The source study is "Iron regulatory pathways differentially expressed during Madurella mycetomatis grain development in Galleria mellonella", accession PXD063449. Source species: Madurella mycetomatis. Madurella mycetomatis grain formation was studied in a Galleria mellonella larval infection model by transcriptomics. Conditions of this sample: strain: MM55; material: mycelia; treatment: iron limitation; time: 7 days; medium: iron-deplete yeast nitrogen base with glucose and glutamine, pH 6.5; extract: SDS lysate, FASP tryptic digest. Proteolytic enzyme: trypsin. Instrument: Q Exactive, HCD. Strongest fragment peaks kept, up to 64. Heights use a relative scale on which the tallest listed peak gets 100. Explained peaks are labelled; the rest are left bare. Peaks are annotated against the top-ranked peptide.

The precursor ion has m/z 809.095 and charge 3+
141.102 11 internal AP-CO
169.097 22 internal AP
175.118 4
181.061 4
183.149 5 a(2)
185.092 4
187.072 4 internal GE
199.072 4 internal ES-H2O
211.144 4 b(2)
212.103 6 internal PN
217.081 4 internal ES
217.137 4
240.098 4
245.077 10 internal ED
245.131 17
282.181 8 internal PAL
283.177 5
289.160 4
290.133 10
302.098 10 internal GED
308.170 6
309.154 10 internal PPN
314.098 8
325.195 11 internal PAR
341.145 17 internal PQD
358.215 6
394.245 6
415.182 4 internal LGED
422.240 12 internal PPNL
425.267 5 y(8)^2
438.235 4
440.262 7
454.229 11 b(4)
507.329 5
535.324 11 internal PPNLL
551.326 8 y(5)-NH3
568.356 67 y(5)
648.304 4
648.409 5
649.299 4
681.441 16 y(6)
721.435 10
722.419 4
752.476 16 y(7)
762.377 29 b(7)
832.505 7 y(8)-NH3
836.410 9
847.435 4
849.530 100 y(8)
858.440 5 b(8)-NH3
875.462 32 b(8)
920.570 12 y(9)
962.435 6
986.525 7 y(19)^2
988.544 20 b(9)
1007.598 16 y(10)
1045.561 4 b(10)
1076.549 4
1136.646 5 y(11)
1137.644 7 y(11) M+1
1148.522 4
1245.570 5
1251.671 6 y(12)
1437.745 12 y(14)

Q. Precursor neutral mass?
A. 2424.263 Da = 3 × (m/z − 1.00728).

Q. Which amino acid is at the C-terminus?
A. Lysine, K.

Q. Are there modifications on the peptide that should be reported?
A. Nope.

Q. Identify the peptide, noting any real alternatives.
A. LPQDPPNLLGEDESAPALPARPK (0.99)

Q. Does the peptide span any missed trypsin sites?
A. It has none.

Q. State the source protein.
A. Endocytosis protein end4 (MMYC01_200833, A0A175WHP1), residues 262 to 284.

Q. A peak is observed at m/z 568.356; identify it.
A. The signal at m/z 568.356 corresponds to y(5), namely the last 5 residues (PARPK), charge 1+.

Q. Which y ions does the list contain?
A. y5, y6, y7, y8, y9, y10, y11, y12, y14 and y19.